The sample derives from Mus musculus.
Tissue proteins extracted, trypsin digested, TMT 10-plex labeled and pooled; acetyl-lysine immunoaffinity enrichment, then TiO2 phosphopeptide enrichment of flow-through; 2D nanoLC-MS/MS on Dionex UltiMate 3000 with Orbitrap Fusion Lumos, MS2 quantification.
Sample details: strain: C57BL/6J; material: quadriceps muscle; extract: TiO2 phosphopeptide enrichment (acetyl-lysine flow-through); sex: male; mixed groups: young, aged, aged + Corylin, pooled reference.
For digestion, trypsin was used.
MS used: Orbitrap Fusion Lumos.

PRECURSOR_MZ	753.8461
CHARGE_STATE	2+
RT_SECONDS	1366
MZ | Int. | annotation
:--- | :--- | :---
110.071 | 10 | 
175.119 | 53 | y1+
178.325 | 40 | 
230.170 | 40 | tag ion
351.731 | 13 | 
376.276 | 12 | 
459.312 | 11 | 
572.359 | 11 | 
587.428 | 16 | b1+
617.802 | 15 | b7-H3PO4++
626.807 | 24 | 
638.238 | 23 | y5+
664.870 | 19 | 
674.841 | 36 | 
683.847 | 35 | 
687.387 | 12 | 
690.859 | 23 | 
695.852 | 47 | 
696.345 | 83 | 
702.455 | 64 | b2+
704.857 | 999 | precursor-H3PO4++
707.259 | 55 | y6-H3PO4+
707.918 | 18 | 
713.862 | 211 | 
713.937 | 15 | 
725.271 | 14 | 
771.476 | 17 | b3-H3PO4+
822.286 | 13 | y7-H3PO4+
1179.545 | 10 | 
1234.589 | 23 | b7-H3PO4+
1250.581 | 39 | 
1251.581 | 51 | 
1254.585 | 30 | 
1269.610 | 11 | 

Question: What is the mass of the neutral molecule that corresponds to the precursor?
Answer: It is 1505.678 Da, since (m/z − 1.00728) × 2 gives that value.

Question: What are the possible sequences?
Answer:
1. [TMT6plex]-K[TMT6plex]DS[Phospho]C[Methylthio]NAER	near certain

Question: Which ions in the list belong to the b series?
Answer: b1 and b2.

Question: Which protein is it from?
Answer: Rab-3A-interacting protein (Rab3ip, Q68EF0), residues 109 to 116.

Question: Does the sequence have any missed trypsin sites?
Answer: 1, located after K1.

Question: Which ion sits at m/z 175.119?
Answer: mz=175.119; ion=y1+; description=the last residue (R), charge 1+